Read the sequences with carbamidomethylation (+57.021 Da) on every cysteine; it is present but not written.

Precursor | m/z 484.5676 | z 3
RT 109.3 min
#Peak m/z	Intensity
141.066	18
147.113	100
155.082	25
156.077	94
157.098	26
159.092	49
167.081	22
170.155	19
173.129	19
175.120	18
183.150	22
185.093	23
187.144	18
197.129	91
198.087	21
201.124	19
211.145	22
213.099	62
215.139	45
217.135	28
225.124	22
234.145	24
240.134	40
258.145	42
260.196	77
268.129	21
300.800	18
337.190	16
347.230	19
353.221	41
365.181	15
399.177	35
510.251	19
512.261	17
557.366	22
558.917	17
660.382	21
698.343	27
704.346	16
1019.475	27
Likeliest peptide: FPSTPSHWLWGH
Assignment confidence: almost certain, 99%
PTMs: none | Elemental formula: C71H90N18O16 | Monoisotopic mass: 1450.6782 Da | Error: +1.9 ppm | Explained intensity: 28% | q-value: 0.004 | Neutral mass: 1450.681 Da | Cleavage: one end was not made by the enzyme | Residues the ladder does not order: F1-T4, P5-H7
Peak labels:
* 156.077 = y(1)
* 213.099 = y(2)
* 399.177 = y(3)
* 512.261 = y(4)
* 698.343 = y(5)
* 1019.475 = y(8)
* 510.251 = y(8)++
* 217.135 = a(2)
* 159.092 = immonium W

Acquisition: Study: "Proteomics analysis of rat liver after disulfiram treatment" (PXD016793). This sample is of Rattus norvegicus origin. Conditions of this sample: strain: Sprague-Dawley; material: liver; treatment: none (standard diet alone); dose: 0 mg/kg body weight; medium: standard diet; time: 12 weeks. Enzyme used for proteolysis: trypsin. The spectra come from Q Exactive, and fragmentation was by HCD.